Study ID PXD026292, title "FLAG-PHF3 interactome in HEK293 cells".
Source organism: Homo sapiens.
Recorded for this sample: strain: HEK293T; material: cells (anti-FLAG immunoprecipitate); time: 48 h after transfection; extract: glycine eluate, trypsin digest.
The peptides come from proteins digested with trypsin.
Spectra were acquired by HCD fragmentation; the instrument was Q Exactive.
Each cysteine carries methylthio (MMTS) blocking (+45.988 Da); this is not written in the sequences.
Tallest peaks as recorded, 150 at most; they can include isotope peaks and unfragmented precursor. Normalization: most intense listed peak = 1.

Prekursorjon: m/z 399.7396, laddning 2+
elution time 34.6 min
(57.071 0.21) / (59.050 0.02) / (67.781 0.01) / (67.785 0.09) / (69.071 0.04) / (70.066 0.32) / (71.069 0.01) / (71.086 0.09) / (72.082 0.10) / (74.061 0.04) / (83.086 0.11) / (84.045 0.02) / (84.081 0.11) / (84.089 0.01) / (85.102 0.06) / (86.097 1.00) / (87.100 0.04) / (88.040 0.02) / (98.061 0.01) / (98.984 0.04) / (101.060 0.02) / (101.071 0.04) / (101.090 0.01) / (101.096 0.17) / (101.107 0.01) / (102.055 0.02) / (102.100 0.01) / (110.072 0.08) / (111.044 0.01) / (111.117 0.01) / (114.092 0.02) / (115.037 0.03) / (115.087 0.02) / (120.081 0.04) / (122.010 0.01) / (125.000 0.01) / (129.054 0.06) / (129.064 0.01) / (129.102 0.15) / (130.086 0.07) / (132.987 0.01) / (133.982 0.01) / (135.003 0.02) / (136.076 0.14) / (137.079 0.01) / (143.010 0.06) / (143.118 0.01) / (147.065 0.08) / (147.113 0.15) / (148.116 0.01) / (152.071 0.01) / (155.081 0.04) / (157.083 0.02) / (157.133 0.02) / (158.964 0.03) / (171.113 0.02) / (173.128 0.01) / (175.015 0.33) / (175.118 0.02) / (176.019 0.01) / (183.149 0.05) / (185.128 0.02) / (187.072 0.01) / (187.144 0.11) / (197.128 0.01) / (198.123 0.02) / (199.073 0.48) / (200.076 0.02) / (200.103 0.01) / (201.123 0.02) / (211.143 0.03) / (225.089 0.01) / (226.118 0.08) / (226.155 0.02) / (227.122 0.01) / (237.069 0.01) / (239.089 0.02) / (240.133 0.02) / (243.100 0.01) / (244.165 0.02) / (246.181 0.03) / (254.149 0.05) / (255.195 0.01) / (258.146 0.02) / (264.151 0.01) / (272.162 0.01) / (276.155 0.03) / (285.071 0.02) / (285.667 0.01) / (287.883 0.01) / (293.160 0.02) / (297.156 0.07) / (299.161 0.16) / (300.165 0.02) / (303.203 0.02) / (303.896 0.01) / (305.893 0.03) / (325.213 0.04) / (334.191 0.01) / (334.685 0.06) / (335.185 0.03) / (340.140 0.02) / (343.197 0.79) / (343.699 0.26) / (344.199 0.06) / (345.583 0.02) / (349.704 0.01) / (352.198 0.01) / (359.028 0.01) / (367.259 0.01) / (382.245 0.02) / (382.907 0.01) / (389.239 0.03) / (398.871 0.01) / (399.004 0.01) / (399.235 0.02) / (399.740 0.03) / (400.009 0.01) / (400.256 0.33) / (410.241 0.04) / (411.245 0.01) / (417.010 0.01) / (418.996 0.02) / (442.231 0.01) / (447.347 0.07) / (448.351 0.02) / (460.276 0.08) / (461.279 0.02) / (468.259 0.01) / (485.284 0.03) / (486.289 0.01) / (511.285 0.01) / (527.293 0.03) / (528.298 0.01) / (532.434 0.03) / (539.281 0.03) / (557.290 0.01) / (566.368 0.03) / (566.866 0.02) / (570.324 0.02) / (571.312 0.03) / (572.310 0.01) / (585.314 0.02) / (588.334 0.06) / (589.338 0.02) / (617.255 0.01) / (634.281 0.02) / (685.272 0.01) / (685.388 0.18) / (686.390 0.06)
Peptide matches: {"IPQALEK": "99%"}
Modified residues: none
Chemical formula: C36H63N9O11
Monoisotopic mass: 797.4647 Da
Precursor error: -0.1 ppm
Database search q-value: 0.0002
From protein: Splicing factor 3B subunit 2 (SF3B2, Q13435)
Position in protein: 269-275
Organism: Homo sapiens
Observed mass: 797.465 Da
Order not shown by the fragments: none
Matched peaks: 70.066 immonium P | 71.069 immonium P iso1 | 84.045 immonium E-H2O | 84.081 immonium K-NH3 | 86.097 immonium L/I | 87.100 immonium L/I iso1 | 101.071 immonium Q | 101.107 immonium K | 102.055 immonium E | 129.102 y1-H2O | 130.086 y1-NH3 | 147.113 y1 | 148.116 y1 iso1 | 157.133 AL-CO internal | 183.149 a2 | 185.128 AL internal | 198.123 PQ-CO internal | 200.103 QA internal | 211.143 b2 | 226.118 PQ internal | 227.122 PQ internal iso1 | 258.146 y2-H2O | 276.155 y2 | 285.667 y5-H2O^2+ | 297.156 PQA internal | 334.191 y6-H2O^2+ | 334.685 y6-NH3^2+ | 335.185 y6-NH3^2+ iso1 | 343.197 y6^2+ | 343.699 y6^2+ iso1 | 344.199 y6^2+ iso2 | 382.245 a4 | 389.239 y3 | 399.740 prec^2+ | 410.241 b4 | 411.245 b4 iso1 | 442.231 QALE internal | 460.276 y4 | 461.279 y4 iso1 | 539.281 PQALE internal | 570.324 y5-H2O | 571.312 y5-NH3 | 588.334 y5 | 589.338 y5 iso1 | 685.388 y6 | 686.390 y6 iso1